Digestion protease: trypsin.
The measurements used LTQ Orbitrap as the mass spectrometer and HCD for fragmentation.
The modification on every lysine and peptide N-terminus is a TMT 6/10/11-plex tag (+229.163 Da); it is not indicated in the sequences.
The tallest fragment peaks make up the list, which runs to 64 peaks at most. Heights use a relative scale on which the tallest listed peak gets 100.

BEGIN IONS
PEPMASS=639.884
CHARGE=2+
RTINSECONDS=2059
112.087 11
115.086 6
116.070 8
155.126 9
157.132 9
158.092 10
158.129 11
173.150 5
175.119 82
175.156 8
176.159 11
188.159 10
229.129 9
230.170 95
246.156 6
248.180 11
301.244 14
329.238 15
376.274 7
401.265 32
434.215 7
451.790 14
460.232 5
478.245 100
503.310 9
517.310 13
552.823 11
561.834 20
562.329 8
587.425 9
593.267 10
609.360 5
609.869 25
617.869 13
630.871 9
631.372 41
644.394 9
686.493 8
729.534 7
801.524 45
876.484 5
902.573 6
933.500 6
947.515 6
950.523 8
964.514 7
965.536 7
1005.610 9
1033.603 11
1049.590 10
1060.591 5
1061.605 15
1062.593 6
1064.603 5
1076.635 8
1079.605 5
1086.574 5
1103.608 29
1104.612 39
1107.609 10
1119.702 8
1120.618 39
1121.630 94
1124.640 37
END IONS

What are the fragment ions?
175.119 → y1
246.156 → y2
478.245 → y4
593.267 → y5
950.523 → y6
329.238 → b1
686.493 → b2
801.524 → b3
902.573 → b4
451.790 → b4^2+
1033.603 → b5
517.310 → b5^2+
552.823 → b6^2+
158.092 → y1-NH3
229.129 → y2-NH3
460.232 → y4-H2O
933.500 → y6-NH3
301.244 → a1
1005.610 → a5
630.871 → precursor-H2O^2+
631.372 → precursor-NH3^2+
112.087 → imm R-NH3
230.170 → tag ion

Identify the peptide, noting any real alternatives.
1. VKDTMAR (prob. 99%)